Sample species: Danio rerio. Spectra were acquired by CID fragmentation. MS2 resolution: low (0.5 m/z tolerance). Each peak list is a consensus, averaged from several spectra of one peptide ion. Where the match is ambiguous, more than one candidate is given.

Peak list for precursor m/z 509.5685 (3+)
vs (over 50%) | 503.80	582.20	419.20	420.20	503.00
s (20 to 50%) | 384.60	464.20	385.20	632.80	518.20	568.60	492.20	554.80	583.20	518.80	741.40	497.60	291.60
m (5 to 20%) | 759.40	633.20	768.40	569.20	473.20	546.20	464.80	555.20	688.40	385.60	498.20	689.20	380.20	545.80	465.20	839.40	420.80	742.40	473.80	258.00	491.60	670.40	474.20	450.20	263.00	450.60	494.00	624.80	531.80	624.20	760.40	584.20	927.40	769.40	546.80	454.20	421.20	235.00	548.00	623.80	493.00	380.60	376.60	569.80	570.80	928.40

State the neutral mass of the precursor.
A neutral mass of 1525.684 Da follows from (m/z − 1.00728) × 3.

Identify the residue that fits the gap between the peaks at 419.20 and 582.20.
For a gap of 163.00, the match is tyrosine (Y), with residue mass 163.06.

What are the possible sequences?
DFQTPVAWYEDR
Certainty: 99%

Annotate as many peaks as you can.
| m/z | ion |
|---|---|
| 419.20 | y_3 |
| 582.20 | y_4 |
| 291.60 | y_4²⁺ |
| 768.40 | y_5 |
| 384.60 | y_5²⁺ |
| 839.40 | y_6 |
| 518.20 | y_8²⁺ |
| 632.80 | y_10²⁺ |
| 492.20 | b_4 |
| 688.40 | b_6 |
| 759.40 | b_7 |
| 380.20 | b_7²⁺ |
| 473.20 | b_8²⁺ |
| 554.80 | b_9²⁺ |
| 623.80 | y_10-H2O²⁺ |
| 741.40 | b_7-H2O |
| 927.40 | b_8-H2O |
| 545.80 | b_9-H2O²⁺ |
| 464.20 | b_8-H2O²⁺ or a_4 |
| 503.80 | prec-H2O³⁺ |
| 583.20 | y_4 M+1 |
| 760.40 | b_7 M+1 |
| 769.40 | y_5 M+1 |

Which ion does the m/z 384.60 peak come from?
At m/z 384.60: y_5²⁺, corresponding to the last 5 residues (WYEDR), charge 2+.

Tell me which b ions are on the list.
b4, b6, b7, b8 and b9.

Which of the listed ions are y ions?
y3, y4, y5, y6, y8 and y10.